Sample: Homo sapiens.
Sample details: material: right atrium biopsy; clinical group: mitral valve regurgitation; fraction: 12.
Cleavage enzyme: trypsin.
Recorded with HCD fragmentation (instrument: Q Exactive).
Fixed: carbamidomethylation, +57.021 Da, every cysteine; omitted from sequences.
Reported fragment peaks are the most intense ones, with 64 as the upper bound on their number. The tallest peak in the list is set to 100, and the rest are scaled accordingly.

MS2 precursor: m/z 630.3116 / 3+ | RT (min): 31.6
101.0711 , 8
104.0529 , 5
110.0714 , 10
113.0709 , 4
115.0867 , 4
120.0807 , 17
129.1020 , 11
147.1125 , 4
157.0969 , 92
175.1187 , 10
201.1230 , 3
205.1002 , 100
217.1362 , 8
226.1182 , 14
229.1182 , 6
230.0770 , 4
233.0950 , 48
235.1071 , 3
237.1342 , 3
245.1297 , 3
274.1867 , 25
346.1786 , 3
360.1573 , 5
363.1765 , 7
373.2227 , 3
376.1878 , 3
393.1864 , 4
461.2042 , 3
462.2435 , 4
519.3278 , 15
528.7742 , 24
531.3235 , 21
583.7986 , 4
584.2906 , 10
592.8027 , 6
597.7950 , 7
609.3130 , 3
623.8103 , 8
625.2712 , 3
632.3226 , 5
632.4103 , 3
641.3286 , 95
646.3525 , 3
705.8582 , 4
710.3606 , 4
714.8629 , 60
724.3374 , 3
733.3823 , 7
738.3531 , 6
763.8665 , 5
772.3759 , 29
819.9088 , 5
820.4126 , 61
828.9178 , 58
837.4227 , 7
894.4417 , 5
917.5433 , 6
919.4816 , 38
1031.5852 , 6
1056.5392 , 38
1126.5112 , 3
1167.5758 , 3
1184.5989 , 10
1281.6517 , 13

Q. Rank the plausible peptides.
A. TMLDFPQHVSSDKEVR (0.99)

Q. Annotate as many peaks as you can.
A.
- imm. Q, 101.07
- imm. M, 104.05
- imm. H, 110.07
- imm. F, 120.08
- y1, 175.12
- LD-CO internal, 201.12
- a2, 205.10
- ML-CO internal, 217.14
- PQ internal, 226.12
- LD internal, 229.12
- b2, 233.10
- HV internal, 237.13
- ML internal, 245.13
- y2, 274.19
- b3, 346.18
- MLD internal, 360.16
- PQH internal, 363.18
- LDF internal, 376.19
- b4, 461.20
- PQHV internal, 462.24
- y9²⁺, 528.77
- y4, 531.32
- y10-H2O²⁺, 583.80
- y10-NH3²⁺, 584.29
- y10²⁺, 592.80
- y11-H2O²⁺, 632.32
- y11²⁺, 641.33
- y5, 646.35
- y12-H2O²⁺, 705.86
- y12²⁺, 714.86
- y6, 733.38
- y13-NH3²⁺, 763.87
- y13²⁺, 772.38
- y14-H2O²⁺, 819.91
- y7, 820.41
- y14²⁺, 828.92
- y15²⁺, 894.44
- y8, 919.48
- y9, 1056.54
- y10-NH3, 1167.58
- y10, 1184.60
- y11, 1281.65

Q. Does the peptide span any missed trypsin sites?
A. 1, namely after K13.

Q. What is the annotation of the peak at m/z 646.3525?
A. m/z 646.3525 = y5; the last 5 residues (DKEVR), charge 1+.

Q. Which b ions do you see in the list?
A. b2, b3 and b4.

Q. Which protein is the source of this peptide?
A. Neurolysin, mitochondrial (NLN, Q9BYT8), residues 104 to 119.